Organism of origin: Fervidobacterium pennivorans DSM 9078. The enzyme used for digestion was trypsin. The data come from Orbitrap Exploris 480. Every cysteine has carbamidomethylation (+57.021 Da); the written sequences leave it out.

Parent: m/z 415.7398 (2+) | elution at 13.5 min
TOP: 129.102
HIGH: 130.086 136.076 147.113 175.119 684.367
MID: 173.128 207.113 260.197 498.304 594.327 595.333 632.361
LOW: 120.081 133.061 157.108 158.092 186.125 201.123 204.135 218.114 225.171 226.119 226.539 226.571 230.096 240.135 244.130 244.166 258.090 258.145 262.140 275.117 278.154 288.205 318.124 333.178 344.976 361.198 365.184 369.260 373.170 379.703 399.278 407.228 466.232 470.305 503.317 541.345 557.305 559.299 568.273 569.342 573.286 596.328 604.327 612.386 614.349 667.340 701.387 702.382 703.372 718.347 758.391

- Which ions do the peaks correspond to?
  y1 at 147.113; y2 at 262.140; y3 at 333.178; b3 at 369.260; b4 at 498.304; b5 at 569.342; b6 at 684.367; y1-H2O at 129.102; y1-NH3 at 130.086; y2-H2O at 244.130; b6-NH3 at 667.340; a4 at 470.305; a5 at 541.345; parent-NH3^2 at 407.228

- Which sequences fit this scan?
  RIVEADK
Match confidence: 0.98
Lower-ranked matches: n/a

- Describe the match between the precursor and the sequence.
  Expected m/z 415.7402; deviation -0.9 ppm.